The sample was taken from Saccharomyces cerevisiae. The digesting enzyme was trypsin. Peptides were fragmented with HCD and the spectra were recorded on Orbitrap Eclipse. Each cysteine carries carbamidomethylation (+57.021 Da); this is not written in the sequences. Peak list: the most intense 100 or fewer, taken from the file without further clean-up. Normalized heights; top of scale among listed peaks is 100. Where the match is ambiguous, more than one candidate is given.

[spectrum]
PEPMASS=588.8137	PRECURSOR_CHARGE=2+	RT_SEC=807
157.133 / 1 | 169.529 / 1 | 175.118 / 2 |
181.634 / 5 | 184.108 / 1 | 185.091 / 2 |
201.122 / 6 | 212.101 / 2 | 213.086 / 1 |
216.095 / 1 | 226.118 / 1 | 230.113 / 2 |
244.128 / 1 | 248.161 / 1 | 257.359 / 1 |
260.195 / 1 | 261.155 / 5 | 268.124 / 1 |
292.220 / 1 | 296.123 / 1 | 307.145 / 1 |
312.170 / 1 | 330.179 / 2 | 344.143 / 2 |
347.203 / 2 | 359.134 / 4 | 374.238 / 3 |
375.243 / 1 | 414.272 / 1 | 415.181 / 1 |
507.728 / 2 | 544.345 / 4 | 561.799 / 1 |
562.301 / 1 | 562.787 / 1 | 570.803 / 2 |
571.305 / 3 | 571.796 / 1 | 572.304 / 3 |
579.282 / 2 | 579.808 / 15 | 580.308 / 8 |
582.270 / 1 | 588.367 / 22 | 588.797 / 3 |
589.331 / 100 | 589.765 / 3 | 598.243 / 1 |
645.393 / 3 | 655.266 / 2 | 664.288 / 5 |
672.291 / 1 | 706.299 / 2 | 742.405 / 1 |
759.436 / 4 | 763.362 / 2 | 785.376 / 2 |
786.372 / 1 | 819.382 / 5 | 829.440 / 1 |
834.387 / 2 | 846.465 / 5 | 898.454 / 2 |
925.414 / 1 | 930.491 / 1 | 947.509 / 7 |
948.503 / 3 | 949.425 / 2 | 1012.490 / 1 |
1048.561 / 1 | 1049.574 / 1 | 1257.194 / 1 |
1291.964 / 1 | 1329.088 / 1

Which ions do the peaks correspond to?
mz,ion
212.101,b2-H2O
213.086,b2-NH3
216.095,int NT
230.113,b2
244.128,y2-NH3
261.155,y2
374.238,y3
375.243,y3 M+1
544.345,y5
579.808,precursor-H2O(2+)
580.308,precursor-H2O(2+) M+1
645.393,y6
672.291,b7-H2O
742.405,y7-NH3
759.436,y7
785.376,b8-H2O
829.440,y8-NH3
846.465,y8
898.454,b9-H2O
930.491,y9-NH3
947.509,y9
1048.561,y10

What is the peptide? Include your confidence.
  QTTSNTGLLNK: 99%

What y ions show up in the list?
y2, y3, y5, y6, y7, y8, y9 and y10.

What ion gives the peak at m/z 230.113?
At m/z 230.113: b2, corresponding to the first 2 residues (QT), charge 1+.

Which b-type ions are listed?
b2.

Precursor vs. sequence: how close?
Using the theoretical m/z of 588.8146, one obtains an error of -1.5 ppm.